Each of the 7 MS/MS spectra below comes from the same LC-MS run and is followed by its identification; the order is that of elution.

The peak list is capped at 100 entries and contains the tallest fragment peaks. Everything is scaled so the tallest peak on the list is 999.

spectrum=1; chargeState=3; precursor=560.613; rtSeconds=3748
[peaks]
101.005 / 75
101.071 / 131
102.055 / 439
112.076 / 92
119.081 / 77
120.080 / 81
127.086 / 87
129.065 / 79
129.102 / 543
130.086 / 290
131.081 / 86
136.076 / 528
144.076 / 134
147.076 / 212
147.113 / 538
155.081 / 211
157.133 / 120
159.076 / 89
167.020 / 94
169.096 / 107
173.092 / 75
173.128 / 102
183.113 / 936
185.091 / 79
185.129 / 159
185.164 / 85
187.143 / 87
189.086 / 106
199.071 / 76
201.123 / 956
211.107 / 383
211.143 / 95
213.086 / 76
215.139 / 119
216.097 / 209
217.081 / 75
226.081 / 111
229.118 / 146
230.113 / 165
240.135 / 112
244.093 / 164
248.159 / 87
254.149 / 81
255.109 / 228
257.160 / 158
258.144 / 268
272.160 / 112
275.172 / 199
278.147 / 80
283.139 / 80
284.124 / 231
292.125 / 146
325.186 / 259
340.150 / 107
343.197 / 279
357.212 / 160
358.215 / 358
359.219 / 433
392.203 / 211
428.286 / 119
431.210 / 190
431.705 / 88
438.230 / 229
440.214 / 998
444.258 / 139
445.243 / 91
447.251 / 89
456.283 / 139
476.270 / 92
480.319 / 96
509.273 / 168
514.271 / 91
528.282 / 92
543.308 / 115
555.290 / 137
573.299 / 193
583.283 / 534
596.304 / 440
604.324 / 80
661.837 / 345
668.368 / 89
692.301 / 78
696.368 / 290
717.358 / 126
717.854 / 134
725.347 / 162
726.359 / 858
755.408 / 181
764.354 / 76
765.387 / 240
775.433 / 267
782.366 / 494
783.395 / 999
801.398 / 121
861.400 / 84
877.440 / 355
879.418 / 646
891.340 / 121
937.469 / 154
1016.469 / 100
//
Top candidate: EVESRLSPGESAYQK
Estimated probability: 99%
Monoisotopic mass: 1678.8162 Da | Taxon: Homo sapiens | Residues whose order the peaks leave open: E1-V2, S4-S7
Labelled peaks: y1 147.113, y2 275.172, y3 438.230, y4 509.273, y5 596.304, y6 725.347, y7 782.366, y8 879.418, y8²⁺ 440.214, y12²⁺ 661.837, y13²⁺ 726.359, b2 229.118, y1-H2O 129.102, y1-NH3 130.086, y2-H2O 257.160, y2-NH3 258.144, y7-H2O 764.354, y8-H2O 861.400, y8-H2O²⁺ 431.210, y8-NH3²⁺ 431.705, y13-H2O²⁺ 717.358, b2-H2O 211.107, b3-H2O 340.150, b5-H2O 583.283, b6-H2O 696.368, b7-H2O 783.395, b7-H2O²⁺ 392.203, b9-H2O 937.469, a1 102.055, a2 201.123, internal PG-CO 127.086, internal SA-CO 131.081, internal PG 155.081, internal SA 159.076, internal SP 185.091, internal ES-CO 189.086, internal ES-H2O 199.071, internal ES 217.081, internal PGE 284.124, internal SRLS 444.258, Q immonium 101.071, Y immonium 136.076, y13-H2O²⁺+i 717.854

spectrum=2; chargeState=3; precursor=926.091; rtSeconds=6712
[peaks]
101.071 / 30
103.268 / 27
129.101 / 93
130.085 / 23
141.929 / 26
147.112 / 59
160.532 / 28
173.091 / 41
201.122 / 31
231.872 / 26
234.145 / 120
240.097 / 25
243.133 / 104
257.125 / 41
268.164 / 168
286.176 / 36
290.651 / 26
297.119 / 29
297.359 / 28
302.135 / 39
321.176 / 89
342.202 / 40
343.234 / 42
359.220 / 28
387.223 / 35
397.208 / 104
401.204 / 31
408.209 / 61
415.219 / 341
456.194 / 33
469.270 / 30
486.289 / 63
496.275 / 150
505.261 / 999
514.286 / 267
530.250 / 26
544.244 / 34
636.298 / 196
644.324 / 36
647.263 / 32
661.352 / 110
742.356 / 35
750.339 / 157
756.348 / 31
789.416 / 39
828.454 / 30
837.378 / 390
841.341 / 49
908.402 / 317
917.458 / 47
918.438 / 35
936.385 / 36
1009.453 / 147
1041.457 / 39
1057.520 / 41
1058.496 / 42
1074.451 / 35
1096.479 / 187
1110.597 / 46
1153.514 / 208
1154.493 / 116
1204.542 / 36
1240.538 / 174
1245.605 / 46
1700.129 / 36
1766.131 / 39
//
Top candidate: ATIEVFQQSAETGSSSGSTASNMPSSSK
Estimated probability: 99%
Monoisotopic mass: 2775.2505 Da | Taxon: Homo sapiens | Residues whose order the peaks leave open: A1-T2, S9-S15
Labelled peaks: y1 147.112, y2 234.145, y3 321.176, y4 408.209, y5 505.261, y6 636.298, y7 750.339, y8 837.378, y9 908.402, y10 1009.453, y11 1096.479, y12 1153.514, y13 1240.538, b2 173.091, b3 286.176, b4 415.219, b5 514.286, b6 661.352, b7 789.416, b8 917.458, y1-H2O 129.101, y1-NH3 130.085, b3-H2O 268.164, b4-H2O 397.208, b5-H2O 496.275, b10-H2O 1057.520, b10-NH3 1058.496, a4 387.223, a5 486.289, internal IE 243.133, internal QQ 257.125, internal AET 302.135, internal IEV 342.202, Q immonium 101.071

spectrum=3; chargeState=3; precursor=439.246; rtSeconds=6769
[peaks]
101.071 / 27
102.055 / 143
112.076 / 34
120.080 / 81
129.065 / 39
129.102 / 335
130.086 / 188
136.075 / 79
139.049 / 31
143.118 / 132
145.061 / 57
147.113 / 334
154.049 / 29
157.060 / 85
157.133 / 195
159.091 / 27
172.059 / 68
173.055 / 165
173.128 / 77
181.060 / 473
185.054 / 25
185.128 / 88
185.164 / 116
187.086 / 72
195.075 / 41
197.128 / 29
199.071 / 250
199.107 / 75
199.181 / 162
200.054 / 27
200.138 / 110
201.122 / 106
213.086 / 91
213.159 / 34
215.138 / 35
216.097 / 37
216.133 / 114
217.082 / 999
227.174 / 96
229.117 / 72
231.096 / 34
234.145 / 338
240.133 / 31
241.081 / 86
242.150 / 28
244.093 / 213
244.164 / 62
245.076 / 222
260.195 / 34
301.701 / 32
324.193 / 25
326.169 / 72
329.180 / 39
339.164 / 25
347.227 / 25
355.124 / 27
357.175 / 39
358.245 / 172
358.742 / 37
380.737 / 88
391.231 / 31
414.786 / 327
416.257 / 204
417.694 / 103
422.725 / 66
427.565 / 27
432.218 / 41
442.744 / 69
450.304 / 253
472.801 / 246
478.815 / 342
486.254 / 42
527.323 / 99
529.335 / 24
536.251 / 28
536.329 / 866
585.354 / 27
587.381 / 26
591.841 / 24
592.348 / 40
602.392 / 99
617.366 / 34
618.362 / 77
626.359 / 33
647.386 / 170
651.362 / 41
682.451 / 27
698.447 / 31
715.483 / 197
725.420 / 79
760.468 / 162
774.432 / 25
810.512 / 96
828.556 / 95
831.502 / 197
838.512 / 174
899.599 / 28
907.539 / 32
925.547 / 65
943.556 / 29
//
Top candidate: DEN(+0.98)GALIRVISK
Estimated probability: 99%
Monoisotopic mass: 1314.7143 Da | Residues whose order the peaks leave open: D1-E2, R8-V9
Labelled peaks: y1 147.113, y2 234.145, y3 347.227, y5 602.392, y5²⁺ 301.701, y6 715.483, y6²⁺ 358.245, y7 828.556, y7²⁺ 414.786, y8 899.599, y8²⁺ 450.304, y9²⁺ 478.815, y10²⁺ 536.329, b2 245.076, y1-H2O 129.102, y1-NH3 130.086, y2-H2O 216.133, y4-NH3²⁺ 215.138, y6-NH3 698.447, y10-H2O²⁺ 527.323, y11-H2O²⁺ 591.841, a2 217.082, internal GA-CO 101.071, internal GA 129.065, internal N(+0.98)G-CO 145.061, internal AL-CO 157.133, internal N(+0.98)G 173.055, internal IS-CO 173.128, internal AL 185.128, internal VI-CO 185.164, internal LI-CO 199.181, internal IS 201.122, internal VI 213.159, internal LI 227.174, internal GAL 242.150, internal N(+0.98)GA 244.093, internal N(+0.98)GAL 357.175, E immonium 102.055

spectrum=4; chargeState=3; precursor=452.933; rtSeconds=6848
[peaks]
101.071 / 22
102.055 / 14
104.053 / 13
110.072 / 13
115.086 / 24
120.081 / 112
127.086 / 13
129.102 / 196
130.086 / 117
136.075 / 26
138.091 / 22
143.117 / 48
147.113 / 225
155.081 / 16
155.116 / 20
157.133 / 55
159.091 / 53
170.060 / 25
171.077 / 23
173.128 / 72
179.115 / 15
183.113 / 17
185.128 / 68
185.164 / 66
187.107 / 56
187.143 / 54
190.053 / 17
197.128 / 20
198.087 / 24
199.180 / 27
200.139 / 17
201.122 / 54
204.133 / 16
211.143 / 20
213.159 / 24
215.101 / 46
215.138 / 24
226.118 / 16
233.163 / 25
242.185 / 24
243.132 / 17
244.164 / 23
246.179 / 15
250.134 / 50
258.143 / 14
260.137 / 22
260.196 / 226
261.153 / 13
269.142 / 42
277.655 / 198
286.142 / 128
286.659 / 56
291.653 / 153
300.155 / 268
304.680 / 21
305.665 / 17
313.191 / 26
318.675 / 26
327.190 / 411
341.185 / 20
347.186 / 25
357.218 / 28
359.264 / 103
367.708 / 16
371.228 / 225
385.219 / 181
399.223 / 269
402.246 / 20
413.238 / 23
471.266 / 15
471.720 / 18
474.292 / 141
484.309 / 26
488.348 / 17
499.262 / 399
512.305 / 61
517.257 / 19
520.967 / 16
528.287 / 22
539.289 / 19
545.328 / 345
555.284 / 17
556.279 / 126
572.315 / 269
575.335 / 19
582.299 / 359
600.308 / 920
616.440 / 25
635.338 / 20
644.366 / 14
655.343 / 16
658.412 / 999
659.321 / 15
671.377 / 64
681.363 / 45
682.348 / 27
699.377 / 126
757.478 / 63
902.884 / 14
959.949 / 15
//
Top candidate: REVNTVLADVIK
Estimated probability: 99%
Monoisotopic mass: 1355.7773 Da | Taxon: Homo sapiens | Residues whose order the peaks leave open: R1-V3
Labelled peaks: y1 147.113, y2 260.196, y3 359.264, y4 474.292, y5 545.328, y6 658.412, y7 757.478, b3 385.219, b4 499.262, b4²⁺ 250.134, b5 600.308, b6 699.377, y1-H2O 129.102, y1-NH3 130.086, y2-H2O 242.185, b5-H2O 582.299, b5-H2O²⁺ 291.653, b6-H2O 681.363, b6-NH3 682.348, b6-H2O²⁺ 341.185, a4 471.266, a5 572.315, internal LA-CO 157.133, internal TV-CO 173.128, internal TV-H2O 183.113, internal LA 185.128, internal VL-CO 185.164, internal DV-CO 187.107, internal TV 201.122, internal VL 213.159, internal DV 215.101, internal ADV 286.142, internal LAD 300.155, internal VLAD 399.223, E immonium 102.055

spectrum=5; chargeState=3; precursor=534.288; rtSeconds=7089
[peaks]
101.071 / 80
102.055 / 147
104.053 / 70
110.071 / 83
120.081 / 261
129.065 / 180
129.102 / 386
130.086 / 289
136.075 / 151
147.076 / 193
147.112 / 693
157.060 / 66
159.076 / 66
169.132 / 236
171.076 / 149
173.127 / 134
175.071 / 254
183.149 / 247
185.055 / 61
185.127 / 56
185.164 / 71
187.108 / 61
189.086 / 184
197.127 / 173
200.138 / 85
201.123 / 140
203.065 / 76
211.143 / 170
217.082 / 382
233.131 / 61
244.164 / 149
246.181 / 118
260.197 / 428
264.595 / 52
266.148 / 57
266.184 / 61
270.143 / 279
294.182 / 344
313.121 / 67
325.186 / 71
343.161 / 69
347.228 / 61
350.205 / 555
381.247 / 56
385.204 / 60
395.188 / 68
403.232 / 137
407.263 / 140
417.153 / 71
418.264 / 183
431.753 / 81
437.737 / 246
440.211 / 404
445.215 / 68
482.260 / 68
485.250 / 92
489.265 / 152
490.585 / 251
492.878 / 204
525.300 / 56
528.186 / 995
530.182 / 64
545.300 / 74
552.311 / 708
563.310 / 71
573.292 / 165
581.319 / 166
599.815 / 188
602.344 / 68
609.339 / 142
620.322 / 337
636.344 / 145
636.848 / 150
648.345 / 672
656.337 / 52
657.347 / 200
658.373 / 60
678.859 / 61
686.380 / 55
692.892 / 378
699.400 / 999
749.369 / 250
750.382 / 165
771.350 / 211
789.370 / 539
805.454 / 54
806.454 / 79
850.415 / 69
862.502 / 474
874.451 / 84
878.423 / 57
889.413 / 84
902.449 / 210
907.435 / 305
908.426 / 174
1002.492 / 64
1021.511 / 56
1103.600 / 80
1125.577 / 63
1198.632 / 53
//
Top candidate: SSLPPVLGTESDATVK
Estimated probability: 99%
Monoisotopic mass: 1599.8356 Da | Taxon: Homo sapiens | Residues whose order the peaks leave open: S11-D12
Labelled peaks: y1 147.112, y2 246.181, y3 347.228, y4 418.264, y6 620.322, y7 749.369, y8 850.415, y9 907.435, y13²⁺ 657.347, b2 175.071, b4 385.204, b5 482.260, b6 581.319, y1-H2O 129.102, y1-NH3 130.086, y4-NH3²⁺ 201.123, y9-H2O 889.413, y9-H2O²⁺ 445.215, y12-H2O 1198.632, y12-H2O²⁺ 599.815, y13-H2O²⁺ 648.345, b2-H2O 157.060, b3-H2O 270.143, b6-H2O 563.310, a2 147.076, internal PPV 294.182, internal LPPV 407.263, E immonium 102.055

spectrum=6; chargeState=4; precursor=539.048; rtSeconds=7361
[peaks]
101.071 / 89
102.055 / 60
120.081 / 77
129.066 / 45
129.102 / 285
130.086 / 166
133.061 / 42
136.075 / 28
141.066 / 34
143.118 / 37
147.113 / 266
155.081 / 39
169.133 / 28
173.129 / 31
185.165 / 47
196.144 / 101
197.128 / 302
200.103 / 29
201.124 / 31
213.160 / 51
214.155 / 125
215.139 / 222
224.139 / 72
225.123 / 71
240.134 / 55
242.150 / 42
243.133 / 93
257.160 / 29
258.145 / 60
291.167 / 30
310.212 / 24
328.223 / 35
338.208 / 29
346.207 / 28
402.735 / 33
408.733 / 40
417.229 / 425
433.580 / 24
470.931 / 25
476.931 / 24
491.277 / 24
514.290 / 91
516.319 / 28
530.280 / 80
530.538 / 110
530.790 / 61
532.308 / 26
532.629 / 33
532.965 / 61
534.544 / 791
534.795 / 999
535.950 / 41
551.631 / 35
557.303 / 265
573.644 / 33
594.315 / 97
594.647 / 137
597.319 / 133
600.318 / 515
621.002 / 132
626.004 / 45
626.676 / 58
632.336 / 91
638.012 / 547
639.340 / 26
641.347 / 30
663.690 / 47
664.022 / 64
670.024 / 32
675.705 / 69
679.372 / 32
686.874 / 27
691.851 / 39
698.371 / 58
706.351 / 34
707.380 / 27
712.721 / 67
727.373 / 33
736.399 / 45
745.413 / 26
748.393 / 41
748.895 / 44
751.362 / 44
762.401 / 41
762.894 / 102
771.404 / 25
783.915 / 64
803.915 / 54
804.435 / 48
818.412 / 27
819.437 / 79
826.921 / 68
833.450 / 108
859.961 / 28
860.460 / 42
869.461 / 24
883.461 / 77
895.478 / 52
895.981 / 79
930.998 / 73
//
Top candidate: QLLEELERQRQAELAAQK
Estimated probability: 90%
Monoisotopic mass: 2152.1600 Da | Taxon: Homo sapiens | Residues whose order the peaks leave open: L6-E7, R8-A15, A16-Q17
Labelled peaks: y1 147.113, y3 346.207, y11³⁺ 433.580, y13³⁺ 514.290, y14³⁺ 557.303, y15³⁺ 600.318, y16³⁺ 638.012, y17³⁺ 675.705, b2 242.150, y1-H2O 129.102, y1-NH3 130.086, y2-H2O 257.160, y2-NH3 258.145, y11-NH3²⁺ 641.347, b2-H2O 224.139, b2-NH3 225.123, b3-NH3 338.208, b13-NH3²⁺ 803.915, b14-H2O²⁺ 859.961, b14-NH3²⁺ 860.460, b15-H2O²⁺ 895.478, b16-H2O²⁺ 930.998, a1 101.071, a2 214.155, prec-H2O⁴⁺ 534.544, prec-NH3⁴⁺ 534.795, internal QA 200.103, internal LE-CO 215.139, internal LE 243.133, E immonium 102.055, b15-H2O²⁺+i 895.981

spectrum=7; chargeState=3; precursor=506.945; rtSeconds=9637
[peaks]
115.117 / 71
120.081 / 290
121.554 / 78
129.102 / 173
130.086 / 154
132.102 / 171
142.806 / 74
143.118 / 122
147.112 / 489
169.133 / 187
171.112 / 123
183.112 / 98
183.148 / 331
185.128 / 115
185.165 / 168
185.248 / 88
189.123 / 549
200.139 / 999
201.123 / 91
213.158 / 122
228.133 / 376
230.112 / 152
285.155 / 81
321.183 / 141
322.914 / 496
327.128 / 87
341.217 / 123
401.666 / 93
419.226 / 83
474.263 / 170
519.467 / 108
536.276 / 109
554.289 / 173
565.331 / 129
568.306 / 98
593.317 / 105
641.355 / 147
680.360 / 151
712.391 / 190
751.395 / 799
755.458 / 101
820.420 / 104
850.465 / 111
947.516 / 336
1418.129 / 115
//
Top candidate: NIIGSSPVADFSAIK
Estimated probability: 99%
Monoisotopic mass: 1517.8090 Da | Taxon: Homo sapiens | Residues whose order the peaks leave open: N1-I2, G4-S6, F11-I14
Labelled peaks: y1 147.112, y5 565.331, y6 680.360, y7 751.395, y8 850.465, y9 947.516, y9²⁺ 474.263, b2 228.133, b3 341.217, y1-H2O 129.102, y1-NH3 130.086, y4-NH3²⁺ 201.123, b6-H2O 554.289, a2 200.139, internal IG-CO 143.118, internal IG 171.112, internal AI 185.128, internal FSAI 419.226, F immonium 120.081

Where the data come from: The sample comes from Homo sapiens. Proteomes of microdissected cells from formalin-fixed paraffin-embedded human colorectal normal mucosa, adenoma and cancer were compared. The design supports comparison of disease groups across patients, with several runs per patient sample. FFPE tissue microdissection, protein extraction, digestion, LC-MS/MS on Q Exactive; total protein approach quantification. Conditions of this sample: material: colorectal tissue, microdissected cells (FFPE); clinical group: adenoma. Proteolytic enzyme: trypsin. Precursor fragmentation: HCD.